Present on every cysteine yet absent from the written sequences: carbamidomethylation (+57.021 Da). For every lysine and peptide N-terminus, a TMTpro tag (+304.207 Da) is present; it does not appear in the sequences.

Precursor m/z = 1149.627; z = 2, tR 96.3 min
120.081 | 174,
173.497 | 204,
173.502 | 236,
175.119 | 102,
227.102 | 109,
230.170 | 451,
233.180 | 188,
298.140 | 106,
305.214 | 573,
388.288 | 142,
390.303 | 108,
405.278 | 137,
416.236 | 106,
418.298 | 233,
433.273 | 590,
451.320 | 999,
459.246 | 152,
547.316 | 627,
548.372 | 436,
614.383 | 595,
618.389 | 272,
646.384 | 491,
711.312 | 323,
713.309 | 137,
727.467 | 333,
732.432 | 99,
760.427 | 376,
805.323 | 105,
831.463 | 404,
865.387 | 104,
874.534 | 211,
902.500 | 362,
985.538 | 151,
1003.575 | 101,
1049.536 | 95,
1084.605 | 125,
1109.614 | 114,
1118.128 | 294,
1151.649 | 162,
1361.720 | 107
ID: QNVNAAM[Oxidation]VFEFLYK
Confidence: 99%
Close rivals: nothing close
Elemental formula: C94[13C]14H166N20[15N]4O28S; Theoretical neutral mass: 2297.2375 Da; Matched intensity: 63%; Bond coverage: 12 of 13; Protein match: AP-2 complex subunit mu (Ap2m1, P84092); Species: Rattus norvegicus; Precursor neutral mass: 2297.239 Da; Order not fixed by the main ion series: V8-F9
Annotated peaks: 120.08 is imm(F) | 305.21 is intact tag | 405.28 is a1 | 433.27 is b1 | 451.32 is y1 | 547.32 is b2 | 614.38 is y2 | 618.39 is a3 | 646.38 is b3 | 727.47 is y3 | 732.43 is a4 | 760.43 is b4 | 831.46 is b5 | 874.53 is y4 | 902.50 is b6 | 985.54 is b7-CH4SO | 1003.58 is y5 | 1049.54 is b7 | 1084.61 is b8-CH4SO

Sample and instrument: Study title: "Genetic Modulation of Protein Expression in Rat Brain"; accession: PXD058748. Organism(s): Rattus norvegicus. Recorded for this sample: material: whole brain. The proteins had been digested by trypsin. Run on Orbitrap Fusion, fragmented with HCD.